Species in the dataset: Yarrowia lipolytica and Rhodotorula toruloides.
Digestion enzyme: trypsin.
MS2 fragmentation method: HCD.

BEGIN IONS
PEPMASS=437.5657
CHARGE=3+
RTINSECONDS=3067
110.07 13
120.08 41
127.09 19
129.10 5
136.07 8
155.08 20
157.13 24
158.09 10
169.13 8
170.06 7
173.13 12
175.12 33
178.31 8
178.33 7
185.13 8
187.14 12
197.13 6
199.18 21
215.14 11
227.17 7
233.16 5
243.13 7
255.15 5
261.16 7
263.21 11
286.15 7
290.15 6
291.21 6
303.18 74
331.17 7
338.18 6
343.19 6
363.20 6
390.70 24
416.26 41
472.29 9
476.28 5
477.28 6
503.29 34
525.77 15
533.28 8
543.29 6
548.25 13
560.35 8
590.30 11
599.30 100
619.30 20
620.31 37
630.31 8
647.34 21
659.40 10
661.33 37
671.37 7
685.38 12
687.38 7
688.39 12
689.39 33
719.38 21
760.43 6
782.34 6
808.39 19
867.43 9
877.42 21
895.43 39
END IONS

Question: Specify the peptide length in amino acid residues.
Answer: It has 11 residues.

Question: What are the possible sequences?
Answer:
1. IFREDFSIGAR (0.99)

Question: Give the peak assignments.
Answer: 175.12 (y1 +R); 303.18 (y3 +GA); 416.26 (y4 +I); 503.29 (y5 +S); 525.77 (y9 2+); 599.30 (y10 2+ +F); 661.33 (b5); 331.17 (b5 2+); 808.39 (b6 +F); 895.43 (b7 +S); 533.28 (b9 2+ +IG); 158.09 (y1-NH3); 286.15 (y3-NH3); 590.30 (y10-H2O 2+); 877.42 (b7-H2O); 233.16 (a2); 867.43 (a7); 548.25 (internal-FRED); 120.08 (Imm-F)

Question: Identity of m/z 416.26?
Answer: m/z 416.26 is labelled y4, which refers to the last 4 residues (IGAR), charge 1+.

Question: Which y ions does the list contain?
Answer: y1, y3, y4, y5, y9 and y10.

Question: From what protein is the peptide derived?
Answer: RNA helicase (Rt10032_c02g0835, A0A511K8Y9, Rhodotorula toruloides), residues 447 to 457 (other genes whose proteins hold it: 2).